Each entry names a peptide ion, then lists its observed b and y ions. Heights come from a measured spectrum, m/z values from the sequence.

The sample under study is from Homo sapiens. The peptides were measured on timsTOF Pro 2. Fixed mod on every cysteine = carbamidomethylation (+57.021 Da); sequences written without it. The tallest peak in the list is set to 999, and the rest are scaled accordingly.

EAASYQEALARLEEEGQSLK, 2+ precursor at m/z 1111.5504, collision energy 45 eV
260.197/882[y2] 347.229/999[y3]
661.352/700[y6] 779.321/714[b7]
1034.479/169[b10]

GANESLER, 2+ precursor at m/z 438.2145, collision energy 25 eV
243.109/78[b3] 304.162/147[y2]
372.151/30[b4] 417.246/400[y3]
459.183/16[b5] 504.278/999[y4]
572.267/30[b6] 633.320/793[y5]
701.310/26[b7] 747.363/859[y6]
818.400/18[y7]

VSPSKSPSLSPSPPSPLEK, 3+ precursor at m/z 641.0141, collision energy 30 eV
384.219/440[y7 2+] 427.735/210[y8 2+]
442.248/220[b9 2+] 476.261/536[y9 2+]
485.764/333[b10 2+] 486.292/360[y4]
499.287/146[b5] 519.777/220[y10 2+]
573.324/303[y5] 576.319/153[y11 2+]
577.806/173[b12 2+] 586.320/160[b6]
626.333/143[b13 2+] 668.361/150[y13 2+]
670.377/220[y6] 711.877/230[y14 2+]
767.430/793[y7] 770.404/156[b8]
819.441/190[y16 2+] 854.462/240[y8]
867.967/999[y17 2+] 883.488/320[b9]
911.483/250[y18 2+] 951.515/639[y9]
970.520/410[b10] 1038.547/183[y10]
1154.605/163[b12] 1335.715/33[y13]

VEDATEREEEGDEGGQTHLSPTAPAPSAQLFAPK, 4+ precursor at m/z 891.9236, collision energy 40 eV
244.166/235[y2] 315.203/140[y3]
344.145/239[b3] 462.271/169[y4]
479.771/508[y9 2+] 515.290/396[y10 2+]
530.233/305[b9 2+] 563.816/999[y11 2+]
575.355/277[y5] 594.754/322[b10 2+]
599.335/235[y12 2+] 623.265/305[b11 2+]
703.414/87[y6] 745.300/277[b13 2+]
774.451/165[y7] 801.374/169[b7]
861.483/330[y8] 958.536/487[y9]
985.404/202[b18 2+] 1029.573/343[y10]
1038.547/264[y21 2+] 1041.946/206[b19 2+]
1059.459/252[b9] 1085.462/322[b20 2+]
1126.625/235[y11] 1184.512/227[b22 2+]
1189.093/182[y24 2+] 1220.031/322[b23 2+]
1304.076/190[b25 2+]